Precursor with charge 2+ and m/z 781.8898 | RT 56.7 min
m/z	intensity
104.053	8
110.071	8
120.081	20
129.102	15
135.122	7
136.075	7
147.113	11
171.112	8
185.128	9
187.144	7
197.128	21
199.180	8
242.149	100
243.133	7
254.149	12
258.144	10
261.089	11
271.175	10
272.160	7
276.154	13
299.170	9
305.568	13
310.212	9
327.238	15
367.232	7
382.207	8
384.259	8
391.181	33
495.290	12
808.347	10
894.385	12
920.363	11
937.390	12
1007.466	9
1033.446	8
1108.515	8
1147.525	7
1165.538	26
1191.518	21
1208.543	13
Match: AGLLGTLEEMR[Deamidated]DEK
Est. probability: 90%
Other contenders: nothing close
Formula: C65H111N17O25S
Calculated mass: 1561.7658 Da
Backbone bonds with an ion: 7 of 13
Protein: Myosin-4 (Myh4, Q5SX39)
Taxon: Mus musculus
Neutral mass: 1561.765 Da
Residues the ladder does not order: A1-L3, G5-L7, E9-R11
Matched peaks: 104.053 (Imm-M), 129.102 (y1-H2O), 147.113 (y1), 171.112 (GL internal), 242.149 (b3), 243.133 (LE internal), 254.149 (LGT-H2O internal), 258.144 (y2-H2O), 261.089 (EM internal), 272.160 (LGT internal), 276.154 (y2), 391.181 (y3), 495.290 (b6-H2O), 808.347 (y6), 920.363 (y7-NH3), 937.390 (y7), 1033.446 (y8-NH3), 1191.518 (y10-NH3), 1208.543 (y10)

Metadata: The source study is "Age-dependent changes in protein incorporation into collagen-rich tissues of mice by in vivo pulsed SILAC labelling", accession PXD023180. The sample originates from Mus musculus. Experimental condition: treatment: pulsed SILAC heavy lysine diet. Cleaved with trypsin. Peptides were fragmented with HCD.